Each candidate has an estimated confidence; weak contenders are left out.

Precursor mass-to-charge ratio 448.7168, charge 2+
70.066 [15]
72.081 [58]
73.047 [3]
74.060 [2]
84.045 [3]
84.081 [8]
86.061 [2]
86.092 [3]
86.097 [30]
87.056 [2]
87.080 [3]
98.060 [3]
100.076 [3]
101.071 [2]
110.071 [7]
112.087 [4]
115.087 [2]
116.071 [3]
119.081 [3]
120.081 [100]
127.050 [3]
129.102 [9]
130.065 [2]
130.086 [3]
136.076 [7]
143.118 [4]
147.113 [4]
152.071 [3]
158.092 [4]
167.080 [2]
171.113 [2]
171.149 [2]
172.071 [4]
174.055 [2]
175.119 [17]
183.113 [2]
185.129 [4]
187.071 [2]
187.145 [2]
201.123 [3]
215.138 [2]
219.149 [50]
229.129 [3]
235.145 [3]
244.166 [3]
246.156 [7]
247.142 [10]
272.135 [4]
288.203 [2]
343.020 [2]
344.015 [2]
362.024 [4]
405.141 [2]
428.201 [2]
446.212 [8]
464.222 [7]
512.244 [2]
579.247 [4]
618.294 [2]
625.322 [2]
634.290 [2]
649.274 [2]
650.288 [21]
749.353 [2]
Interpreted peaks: [(72.081, "V immonium"), (112.087, "R-NH3 immonium"), (120.081, "F immonium"), (143.118, "int. VA-CO"), (158.092, "y_1-NH3"), (171.113, "int. VA"), (175.119, "y_1"), (187.071, "int. AD"), (219.149, "a_2"), (229.129, "b_2-H2O"), (246.156, "y_2"), (247.142, "b_2"), (405.141, "int. ADW(diox)"), (446.212, "y_3-H2O"), (464.222, "y_3"), (579.247, "y_4"), (650.288, "y_5"), (749.353, "y_6")]
Possible peptides: {"FVADW(diox)AR": "90%"}
Error: +0.3 ppm; Bond coverage: 6 of 6; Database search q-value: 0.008; Source protein: Glutamate synthase (NADPH), homotetrameric (gltA, E6MJA8); Residues: 120-126; Observed mass: 895.419 Da; Residues the ladder does not order: none

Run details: Species listed for the study: Anaerostipes caccae and Pseudoramibacter alactolyticus. Sample conditions: material: cells; time: mid-exponential phase. Proteins were cut into peptides with trypsin. Spectra were acquired by HCD fragmentation; the instrument was Q Exactive.